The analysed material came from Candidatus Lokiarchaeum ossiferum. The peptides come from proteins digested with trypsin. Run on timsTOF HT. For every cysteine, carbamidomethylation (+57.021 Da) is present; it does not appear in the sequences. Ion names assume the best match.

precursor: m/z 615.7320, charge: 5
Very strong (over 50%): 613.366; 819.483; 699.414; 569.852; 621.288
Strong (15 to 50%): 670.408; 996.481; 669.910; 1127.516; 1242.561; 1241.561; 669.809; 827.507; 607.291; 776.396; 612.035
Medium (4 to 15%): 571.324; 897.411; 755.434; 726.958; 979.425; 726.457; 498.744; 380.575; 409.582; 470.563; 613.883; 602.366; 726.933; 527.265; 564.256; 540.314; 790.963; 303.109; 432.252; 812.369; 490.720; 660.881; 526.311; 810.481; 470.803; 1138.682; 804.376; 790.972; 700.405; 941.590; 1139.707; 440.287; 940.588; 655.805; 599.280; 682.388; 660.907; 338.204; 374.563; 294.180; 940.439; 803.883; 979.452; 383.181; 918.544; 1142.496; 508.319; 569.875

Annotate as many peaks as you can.
y(11)^2+ 613.37, y(15)^2+ 819.48, y(6) 699.41, y(10)^2+ 569.85, b(10)^2+ 621.29, y(12)^2+ isotope 670.41, b(8) 996.48, y(12)^2+ 669.91, b(9) 1127.52, b(10) isotope 1242.56, b(10) 1241.56, b(11)^2+ 669.81, y(7) 827.51, b(6) 776.40, y(17)^3+ 612.04, y(13)^2+ isotope 726.96, y(13)^2+ 726.46, b(8)^2+ 498.74, y(5) 602.37, b(9)^2+ 564.26, b(14)^2+ 812.37, y(7)-NH3 810.48, y(8)^2+ 470.80, y(10) 1138.68, y(14)^2+ 790.97, y(8) isotope 941.59, int. PTLK 440.29, y(8) 940.59, y(6)-NH3 682.39, y(12)-H2O^2+ 660.91, b(8)-NH3 979.45

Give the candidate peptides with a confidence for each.
VYLRDEYGMNPVGEILSPTLKPELGRK (0.99)

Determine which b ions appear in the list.
b6, b8, b9, b10, b11 and b14.